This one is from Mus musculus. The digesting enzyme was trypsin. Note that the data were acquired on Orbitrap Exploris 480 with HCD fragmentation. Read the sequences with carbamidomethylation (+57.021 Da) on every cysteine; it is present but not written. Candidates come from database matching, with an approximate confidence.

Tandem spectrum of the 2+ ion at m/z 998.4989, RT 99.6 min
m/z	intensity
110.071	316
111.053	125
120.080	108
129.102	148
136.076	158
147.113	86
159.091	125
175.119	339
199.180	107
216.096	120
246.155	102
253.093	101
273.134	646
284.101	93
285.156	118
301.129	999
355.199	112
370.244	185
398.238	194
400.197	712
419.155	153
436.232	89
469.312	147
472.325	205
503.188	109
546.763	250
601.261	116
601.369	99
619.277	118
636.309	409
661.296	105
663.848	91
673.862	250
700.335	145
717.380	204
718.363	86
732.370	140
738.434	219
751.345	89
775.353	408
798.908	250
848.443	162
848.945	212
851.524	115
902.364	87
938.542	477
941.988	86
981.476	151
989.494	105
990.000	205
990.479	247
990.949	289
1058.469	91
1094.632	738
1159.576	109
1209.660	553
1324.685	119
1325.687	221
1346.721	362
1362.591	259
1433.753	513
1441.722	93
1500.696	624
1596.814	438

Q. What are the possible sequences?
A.
#1 NWVYSHDGVSLHELLAR, 90%

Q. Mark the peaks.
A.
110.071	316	immonium H
111.053	125	unknown
120.080	108	unknown
129.102	148	unknown
136.076	158	immonium Y
147.113	86	unknown
159.091	125	immonium W
175.119	339	y1
199.180	107	unknown
216.096	120	unknown
246.155	102	y2
253.093	101	internal HD
273.134	646	a2
284.101	93	b2-NH3
285.156	118	unknown
301.129	999	b2
355.199	112	unknown
370.244	185	unknown
398.238	194	unknown
400.197	712	b3
419.155	153	unknown
436.232	89	unknown
469.312	147	unknown
472.325	205	y4
503.188	109	internal YSHD
546.763	250	unknown
601.261	116	unknown
601.369	99	y5
619.277	118	unknown
636.309	409	unknown
661.296	105	unknown
663.848	91	unknown
673.862	250	y12++
700.335	145	unknown
717.380	204	y13++
718.363	86	unknown
732.370	140	unknown
738.434	219	y6
751.345	89	unknown
775.353	408	unknown
798.908	250	y14++
848.443	162	y15++
848.945	212	y15++ iso1
851.524	115	unknown
902.364	87	unknown
938.542	477	y8
941.988	86	unknown
981.476	151	unknown
989.494	105	precursor-H2O++
990.000	205	precursor-NH3++
990.479	247	unknown
990.949	289	unknown
1058.469	91	b9
1094.632	738	y10
1159.576	109	unknown
1209.660	553	y11
1324.685	119	unknown
1325.687	221	unknown
1346.721	362	y12
1362.591	259	unknown
1433.753	513	y13
1441.722	93	unknown
1500.696	624	unknown
1596.814	438	y14

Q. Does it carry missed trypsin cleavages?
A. Missed sites: 0.

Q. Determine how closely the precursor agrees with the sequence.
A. Theoretical m/z 998.5054; mass error -6.5 ppm.